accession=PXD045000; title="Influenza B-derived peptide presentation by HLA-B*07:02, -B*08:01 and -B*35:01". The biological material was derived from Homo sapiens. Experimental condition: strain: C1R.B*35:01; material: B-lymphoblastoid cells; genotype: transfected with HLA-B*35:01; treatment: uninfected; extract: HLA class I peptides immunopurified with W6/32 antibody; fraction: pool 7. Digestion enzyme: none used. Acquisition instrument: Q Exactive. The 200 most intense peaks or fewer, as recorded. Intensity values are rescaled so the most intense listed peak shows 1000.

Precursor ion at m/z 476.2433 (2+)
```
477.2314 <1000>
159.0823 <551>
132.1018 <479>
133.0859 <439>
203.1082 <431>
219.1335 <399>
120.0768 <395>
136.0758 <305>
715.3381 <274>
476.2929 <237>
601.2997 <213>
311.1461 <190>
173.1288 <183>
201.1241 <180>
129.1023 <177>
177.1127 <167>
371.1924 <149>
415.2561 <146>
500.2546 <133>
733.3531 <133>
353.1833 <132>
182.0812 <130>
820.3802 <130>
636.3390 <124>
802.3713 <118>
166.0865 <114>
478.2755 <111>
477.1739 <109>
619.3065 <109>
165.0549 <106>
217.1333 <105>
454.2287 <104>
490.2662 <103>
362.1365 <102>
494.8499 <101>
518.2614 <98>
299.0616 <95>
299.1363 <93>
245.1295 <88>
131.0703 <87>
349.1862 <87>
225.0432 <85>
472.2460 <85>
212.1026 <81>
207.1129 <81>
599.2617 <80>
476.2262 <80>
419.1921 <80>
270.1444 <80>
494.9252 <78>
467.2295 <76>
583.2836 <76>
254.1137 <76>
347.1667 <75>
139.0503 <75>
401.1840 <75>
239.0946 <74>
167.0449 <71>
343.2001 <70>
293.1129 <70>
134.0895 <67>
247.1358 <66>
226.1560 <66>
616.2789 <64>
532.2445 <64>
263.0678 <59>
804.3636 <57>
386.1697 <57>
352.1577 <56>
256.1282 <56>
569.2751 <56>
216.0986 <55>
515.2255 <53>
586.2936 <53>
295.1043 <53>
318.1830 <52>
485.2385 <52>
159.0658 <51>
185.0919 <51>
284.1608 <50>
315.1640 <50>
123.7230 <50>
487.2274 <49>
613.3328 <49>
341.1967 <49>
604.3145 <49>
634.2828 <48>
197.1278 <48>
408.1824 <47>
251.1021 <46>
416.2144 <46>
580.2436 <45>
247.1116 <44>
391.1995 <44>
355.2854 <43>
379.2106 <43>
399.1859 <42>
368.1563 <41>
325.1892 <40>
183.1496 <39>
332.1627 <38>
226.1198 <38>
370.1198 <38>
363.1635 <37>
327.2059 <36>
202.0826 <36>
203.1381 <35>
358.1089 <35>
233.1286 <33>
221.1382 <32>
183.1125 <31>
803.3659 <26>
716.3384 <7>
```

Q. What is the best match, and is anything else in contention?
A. FPSSVTNSL, very likely, 95%

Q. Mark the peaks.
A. 132.10 (y1), 219.13 (y2), 715.34 (b7-18), 601.30 (b6-18), 201.12 (y2-18), 371.19 (PSSV internal), 500.25 (b5-18), 733.35 (b7), 820.38 (b8), 802.37 (b8-18), 619.31 (b6), 217.13 (a2), 490.27 (a5), 518.26 (b5), 245.13 (b2), 419.19 (b4), 467.23 (p-18(2+)), 401.18 (b4-18), 315.16 (y3-18), 416.21 (y4-18), 391.20 (a4), 332.16 (b3), 716.34 (b7-18 13C)

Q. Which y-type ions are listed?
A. y1 and y2.